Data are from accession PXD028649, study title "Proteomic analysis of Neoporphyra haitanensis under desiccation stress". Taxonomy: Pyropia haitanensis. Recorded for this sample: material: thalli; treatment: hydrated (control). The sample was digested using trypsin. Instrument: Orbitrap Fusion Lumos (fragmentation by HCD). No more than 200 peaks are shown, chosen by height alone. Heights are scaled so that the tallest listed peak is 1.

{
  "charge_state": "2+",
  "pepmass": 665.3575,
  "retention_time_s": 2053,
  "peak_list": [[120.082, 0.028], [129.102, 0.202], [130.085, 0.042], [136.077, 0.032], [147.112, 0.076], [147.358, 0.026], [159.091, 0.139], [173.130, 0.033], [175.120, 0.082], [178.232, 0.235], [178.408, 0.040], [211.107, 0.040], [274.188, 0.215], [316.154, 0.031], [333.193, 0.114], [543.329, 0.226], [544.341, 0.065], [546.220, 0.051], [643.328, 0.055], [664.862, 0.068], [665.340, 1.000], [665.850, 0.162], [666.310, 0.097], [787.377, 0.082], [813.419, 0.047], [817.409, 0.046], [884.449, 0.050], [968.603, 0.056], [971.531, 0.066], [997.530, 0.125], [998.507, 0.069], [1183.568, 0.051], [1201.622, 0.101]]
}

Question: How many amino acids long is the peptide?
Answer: 11 residues in total.

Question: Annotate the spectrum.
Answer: 147.112 y1, 333.193 y2, 543.329 y4, 971.531 y8, 1201.622 y10, 787.377 b7, 884.449 b8, 997.530 b9, 129.102 y1-H2O, 130.085 y1-NH3, 159.091 Imm-W

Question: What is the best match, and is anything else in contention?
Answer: KTEADEIPLWK
Estimated confidence: secure, 99%
Competing matches: n/a

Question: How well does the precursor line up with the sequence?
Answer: Theoretical m/z = 665.3561, thus error = +2.1 ppm.

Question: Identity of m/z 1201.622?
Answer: You are looking at y10 at m/z 1201.622, which corresponds to the last 10 residues (TEADEIPLWK), charge 1+.

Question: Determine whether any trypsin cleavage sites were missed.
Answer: 1 altogether: after K1.

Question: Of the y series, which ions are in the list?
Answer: y1, y2, y4, y8 and y10.